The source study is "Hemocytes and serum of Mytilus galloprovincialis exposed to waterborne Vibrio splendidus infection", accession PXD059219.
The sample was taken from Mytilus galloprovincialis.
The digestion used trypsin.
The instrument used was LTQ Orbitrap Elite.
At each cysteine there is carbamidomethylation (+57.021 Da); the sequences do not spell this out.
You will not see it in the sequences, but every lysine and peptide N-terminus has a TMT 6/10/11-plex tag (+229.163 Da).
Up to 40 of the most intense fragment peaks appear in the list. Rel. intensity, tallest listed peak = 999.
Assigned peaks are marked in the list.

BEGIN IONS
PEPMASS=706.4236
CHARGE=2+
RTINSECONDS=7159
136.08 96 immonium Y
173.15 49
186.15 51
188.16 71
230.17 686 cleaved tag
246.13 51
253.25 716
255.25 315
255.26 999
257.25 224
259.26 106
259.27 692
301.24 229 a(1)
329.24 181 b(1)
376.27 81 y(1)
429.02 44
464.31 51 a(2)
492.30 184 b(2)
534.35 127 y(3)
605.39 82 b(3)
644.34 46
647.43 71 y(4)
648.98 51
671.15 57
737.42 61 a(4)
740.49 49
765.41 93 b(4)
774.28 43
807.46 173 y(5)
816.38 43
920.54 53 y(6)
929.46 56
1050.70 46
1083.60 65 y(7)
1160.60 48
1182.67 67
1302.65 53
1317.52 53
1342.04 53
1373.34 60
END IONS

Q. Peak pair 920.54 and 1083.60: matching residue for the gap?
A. Measured gap 163.06 versus residue mass 163.06: a match to tyrosine (Y).

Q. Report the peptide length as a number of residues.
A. 8 residues in total.

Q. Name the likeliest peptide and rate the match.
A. VYLCIGTK, almost certain, 99%